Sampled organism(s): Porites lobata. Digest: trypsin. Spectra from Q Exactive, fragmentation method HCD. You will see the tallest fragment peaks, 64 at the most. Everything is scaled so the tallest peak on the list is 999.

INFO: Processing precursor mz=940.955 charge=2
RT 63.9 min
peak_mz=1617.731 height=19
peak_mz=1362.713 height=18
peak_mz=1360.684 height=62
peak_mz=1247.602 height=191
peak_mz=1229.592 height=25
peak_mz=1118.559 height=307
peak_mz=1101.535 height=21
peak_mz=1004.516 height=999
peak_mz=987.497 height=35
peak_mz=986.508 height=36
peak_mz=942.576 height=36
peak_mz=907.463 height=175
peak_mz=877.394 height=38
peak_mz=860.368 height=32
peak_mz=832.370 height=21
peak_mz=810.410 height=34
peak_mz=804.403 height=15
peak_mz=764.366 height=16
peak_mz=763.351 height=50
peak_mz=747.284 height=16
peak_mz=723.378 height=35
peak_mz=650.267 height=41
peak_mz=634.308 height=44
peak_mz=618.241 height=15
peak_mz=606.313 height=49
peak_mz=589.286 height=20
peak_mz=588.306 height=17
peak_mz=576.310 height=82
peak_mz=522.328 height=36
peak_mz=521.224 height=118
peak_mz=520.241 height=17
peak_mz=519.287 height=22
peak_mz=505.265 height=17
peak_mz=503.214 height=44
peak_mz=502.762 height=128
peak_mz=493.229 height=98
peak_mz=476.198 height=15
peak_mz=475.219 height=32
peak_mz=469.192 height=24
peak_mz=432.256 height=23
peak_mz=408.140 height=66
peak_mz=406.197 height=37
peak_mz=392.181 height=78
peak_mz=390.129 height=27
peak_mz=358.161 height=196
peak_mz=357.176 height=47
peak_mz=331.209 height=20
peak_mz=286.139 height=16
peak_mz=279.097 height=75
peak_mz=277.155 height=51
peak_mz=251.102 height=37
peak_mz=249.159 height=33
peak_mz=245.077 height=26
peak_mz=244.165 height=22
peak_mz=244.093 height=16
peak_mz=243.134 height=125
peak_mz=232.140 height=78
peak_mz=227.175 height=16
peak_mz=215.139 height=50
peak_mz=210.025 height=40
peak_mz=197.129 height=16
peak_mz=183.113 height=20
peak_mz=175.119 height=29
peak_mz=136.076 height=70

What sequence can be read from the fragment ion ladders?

For the precursor at m/z 940.955 in charge state 2+, the neutral mass is 1879.895 Da.

y ions: C-terminus first, starting mass water plus a proton (19.018):
y1 175.119: +156.101 = R
y2 232.140: +57.021 = G
y3 331.209: +99.069 = V
y4 432.256: +101.047 = T
y5 519.287: +87.031 = S
y6 576.310: +57.023 = G
y7 723.378: +147.068 = F
y8 810.410: +87.032 = S
y9 907.463: +97.053 = P
y10 1004.516: +97.053 = P
y11 1118.559: +114.043 = N
y12 1247.602: +129.043 = E
y13 1360.684: +113.082 = L/I
The gap from the last y ion to the whole peptide (MH+) is 520.22, which corresponds to unidentified residues

Reading the b ions from the N-terminus, with a proton (1.007) as the start:
b2 243.134: +242.127 = perhaps E + L/I, or K + N (order unknown)
b3 358.161: +115.027 = D
b4 521.224: +163.063 = Y
b5 634.308: +113.084 = L/I
b6 763.351: +129.043 = E
b7 877.394: +114.043 = N

Together the steps give <gap 242.127>DYLENPPSFGSTVGR, with each open stretch written as its mass. Mass does not tell L from I, so L stands for either.

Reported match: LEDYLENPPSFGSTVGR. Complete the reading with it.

242.127 = LE (calculated 242.127)
Whole peptide: calculated 1879.895 Da, measured 1879.895.

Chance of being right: 99%
Ions assigned: 175.119 -> y1+ | 232.140 -> y2+ | 331.209 -> y3+ | 432.256 -> y4+ | 519.287 -> y5+ | 576.310 -> y6+ | 723.378 -> y7+ | 810.410 -> y8+ | 907.463 -> y9+ | 1004.516 -> y10+ | 502.762 -> y10++ | 1118.559 -> y11+ | 1247.602 -> y12+ | 1360.684 -> y13+ | 243.134 -> b2+ | 358.161 -> b3+ | 521.224 -> b4+ | 634.308 -> b5+ | 763.351 -> b6+ | 877.394 -> b7+ | 986.508 -> y10-H2O+ | 987.497 -> y10-NH3+ | 1101.535 -> y11-NH3+ | 1229.592 -> y12-H2O+ | 503.214 -> b4-H2O+ | 860.368 -> b7-NH3+ | 215.139 -> a2+ | 493.229 -> a4+ | 606.313 -> a5+ | 244.093 -> internal EN | 245.077 -> internal ED | 249.159 -> internal YL-CO | 251.102 -> internal DY-CO | 277.155 -> internal YL | 279.097 -> internal DY | 357.176 -> internal LEN | 390.129 -> internal EDY-H2O | 392.181 -> internal DYL | 406.197 -> internal YLE | 408.140 -> internal EDY | 520.241 -> internal YLEN | 136.076 -> Imm-Y